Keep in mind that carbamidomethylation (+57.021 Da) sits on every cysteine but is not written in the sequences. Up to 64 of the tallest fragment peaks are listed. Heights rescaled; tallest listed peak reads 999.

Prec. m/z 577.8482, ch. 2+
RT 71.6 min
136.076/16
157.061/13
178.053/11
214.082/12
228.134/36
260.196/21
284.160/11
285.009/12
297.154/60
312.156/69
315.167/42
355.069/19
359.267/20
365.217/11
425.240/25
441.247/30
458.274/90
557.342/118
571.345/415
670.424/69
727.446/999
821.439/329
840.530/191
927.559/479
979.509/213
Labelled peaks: {"y4": 458.274, "y5 +V": 557.342, "y6 +I": 670.424, "y7 +G": 727.446, "y8 +I": 840.530, "y9 +S": 927.559, "b2 +IN": 228.134, "b3 +S": 315.167, "y4-NH3": 441.247, "b3-H2O": 297.154, "internal-VPS": 284.160}
First choice: INSIGIVPSVR [99%]
Mods: none
Monoisotopic mass: 1153.6819 Da
Error: -0.1 ppm
Explained intensity: 64%
Protein match: Prenylcysteine oxidase 1 (PCYOX1, Q9UHG3)
Observed mass: 1153.682 Da
Order not shown by the fragments: I1-N2, P8-R11

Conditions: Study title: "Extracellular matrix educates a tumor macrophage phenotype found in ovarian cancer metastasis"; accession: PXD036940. Derived from Homo sapiens. Sample details: clinical group: ovarian cancer metastasis; extract: ECM enrichment, urea solubilization, trypsin digest. Peptides were generated by digestion with trypsin. Acquisition instrument: Q Exactive.